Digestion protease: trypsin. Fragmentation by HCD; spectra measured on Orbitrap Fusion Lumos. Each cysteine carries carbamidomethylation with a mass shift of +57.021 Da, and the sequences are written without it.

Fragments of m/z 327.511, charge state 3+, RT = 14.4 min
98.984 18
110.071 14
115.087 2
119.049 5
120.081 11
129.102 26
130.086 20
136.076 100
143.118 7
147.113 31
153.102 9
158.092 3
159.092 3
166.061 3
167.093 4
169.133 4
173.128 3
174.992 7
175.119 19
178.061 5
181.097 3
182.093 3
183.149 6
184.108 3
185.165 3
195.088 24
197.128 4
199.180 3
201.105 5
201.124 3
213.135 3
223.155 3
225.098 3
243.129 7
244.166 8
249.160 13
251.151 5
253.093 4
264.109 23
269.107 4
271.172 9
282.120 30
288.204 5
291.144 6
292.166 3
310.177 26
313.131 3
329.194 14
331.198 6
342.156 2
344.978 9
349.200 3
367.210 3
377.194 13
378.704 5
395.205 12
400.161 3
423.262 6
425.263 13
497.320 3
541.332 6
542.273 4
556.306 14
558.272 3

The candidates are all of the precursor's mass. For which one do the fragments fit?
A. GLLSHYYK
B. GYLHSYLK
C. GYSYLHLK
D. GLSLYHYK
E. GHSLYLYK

GHSLYLYK (E).

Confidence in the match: 99%
Identified fragments: Y immonium = 136.08 | y1+ = 147.11 | b3+ = 282.12 | y2+ = 310.18 | y1-H2O+ = 129.10 | b2+ = 195.09 | b3-H2O+ = 264.11 | y1-NH3+ = 130.09 | H immonium = 110.07 | b4-H2O+ = 377.19 | b4+ = 395.21 | y3+ = 423.26 | a2+ = 167.09 | internal SL-CO = 173.13 | a4+ = 367.21 | b5+ = 558.27 | y2-H2O+ = 292.17 | internal SL = 201.12 | internal HS = 225.10